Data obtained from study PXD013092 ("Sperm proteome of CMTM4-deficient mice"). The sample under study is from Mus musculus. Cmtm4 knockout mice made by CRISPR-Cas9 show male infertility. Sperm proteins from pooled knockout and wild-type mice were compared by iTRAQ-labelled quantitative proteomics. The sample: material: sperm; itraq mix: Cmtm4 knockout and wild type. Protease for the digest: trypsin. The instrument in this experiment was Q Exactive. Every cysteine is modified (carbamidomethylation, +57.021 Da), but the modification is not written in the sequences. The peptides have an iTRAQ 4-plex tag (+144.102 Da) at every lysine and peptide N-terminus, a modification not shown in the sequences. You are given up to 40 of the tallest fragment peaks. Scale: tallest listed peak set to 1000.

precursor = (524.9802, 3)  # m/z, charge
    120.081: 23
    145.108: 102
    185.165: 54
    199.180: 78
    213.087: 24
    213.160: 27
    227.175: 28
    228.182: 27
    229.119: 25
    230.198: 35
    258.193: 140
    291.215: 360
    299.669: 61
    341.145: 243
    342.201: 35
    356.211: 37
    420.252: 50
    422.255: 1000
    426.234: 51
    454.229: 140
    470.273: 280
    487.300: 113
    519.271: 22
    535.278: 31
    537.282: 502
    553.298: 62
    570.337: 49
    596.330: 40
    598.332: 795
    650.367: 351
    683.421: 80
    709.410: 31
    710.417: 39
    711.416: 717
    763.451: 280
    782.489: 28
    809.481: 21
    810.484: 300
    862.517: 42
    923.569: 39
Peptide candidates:
  IPDQLVILDMK, 99%
Chemical formula: C66[13C]6H125N15[15N]2O19S; Theoretical neutral mass: 1571.9200 Da; Precursor mass error: -0.8 ppm; Bond coverage: 9 of 10; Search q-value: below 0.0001; Protein: Transmembrane emp24 domain-containing protein 10 (Tmed10, Q9D1D4)
Peak annotations:
intact tag	145.108
int(LV-CO)	185.165
int(IL-CO)	199.180
int(PD)	213.087
int(LV)	213.160
int(IL)	227.175
int(LD)	229.119
a1	230.198
b1	258.193
y1	291.215
int(PDQ)	341.145
int(ILD)	342.201
y2	422.255
int(PDQL)	454.229
b3	470.273
y3-H2O	519.271
y3	537.282
int(PDQLV)	553.298
a4	570.337
b4	598.332
y4	650.367
a5	683.421
b5	711.416
y5	763.451
a6	782.489
b6	810.484
y6	862.517
b7	923.569